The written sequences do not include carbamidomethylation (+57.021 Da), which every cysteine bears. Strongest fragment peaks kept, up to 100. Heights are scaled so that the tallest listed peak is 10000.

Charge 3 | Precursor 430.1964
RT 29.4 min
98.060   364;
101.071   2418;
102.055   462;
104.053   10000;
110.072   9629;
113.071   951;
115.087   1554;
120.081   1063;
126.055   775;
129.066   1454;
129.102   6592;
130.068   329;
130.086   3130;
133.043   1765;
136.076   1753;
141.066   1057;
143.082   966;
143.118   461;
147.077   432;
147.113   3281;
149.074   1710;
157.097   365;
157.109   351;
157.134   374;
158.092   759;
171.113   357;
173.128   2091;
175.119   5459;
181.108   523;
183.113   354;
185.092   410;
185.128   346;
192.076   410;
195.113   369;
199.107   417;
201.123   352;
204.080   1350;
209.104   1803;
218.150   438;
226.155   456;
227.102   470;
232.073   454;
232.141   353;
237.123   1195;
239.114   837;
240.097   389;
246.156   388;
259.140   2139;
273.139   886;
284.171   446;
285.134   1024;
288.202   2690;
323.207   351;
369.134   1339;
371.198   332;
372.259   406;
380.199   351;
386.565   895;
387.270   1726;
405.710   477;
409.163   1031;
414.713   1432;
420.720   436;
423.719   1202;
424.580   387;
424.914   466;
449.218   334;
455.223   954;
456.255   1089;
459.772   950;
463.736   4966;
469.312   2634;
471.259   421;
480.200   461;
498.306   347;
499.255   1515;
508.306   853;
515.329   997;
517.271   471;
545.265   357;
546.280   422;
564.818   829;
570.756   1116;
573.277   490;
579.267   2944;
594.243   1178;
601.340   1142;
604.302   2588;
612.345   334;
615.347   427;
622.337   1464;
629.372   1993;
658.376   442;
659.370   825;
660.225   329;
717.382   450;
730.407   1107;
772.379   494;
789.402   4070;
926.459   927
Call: MCAHCNQVIR
Est. probability: 99%
PTMs: only the fixed ones
Elemental formula: C50H85N19O15S3
Calculated monoisotopic mass: 1287.5635 Da
Precursor error: +3.0 ppm
Bonds covered: 9 of 9
Protein: PDZ and LIM domain protein 5 (PDLIM5, Q96HC4)
Location: 419-428
Precursor neutral mass: 1287.567 Da
Ion assignments: 175.119 is y1+ | 288.202 is y2+ | 387.270 is y3+ | 515.329 is y4+ | 629.372 is y5+ | 789.402 is y6+ | 926.459 is y7+ | 463.736 is y7++ | 499.255 is y8++ | 579.267 is y9++ | 157.109 is y1-H2O+ | 158.092 is y1-NH3+ | 498.306 is y4-NH3+ | 612.345 is y5-NH3+ | 772.379 is y6-NH3+ | 455.223 is y7-NH3++ | 570.756 is y9-NH3++ | 369.134 is int(CAH) | 101.071 is imm. Q | 104.053 is imm. M | 110.072 is imm. H | 133.043 is imm. C(cam)

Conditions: The analysed material came from Homo sapiens. Ions fragmented via HCD.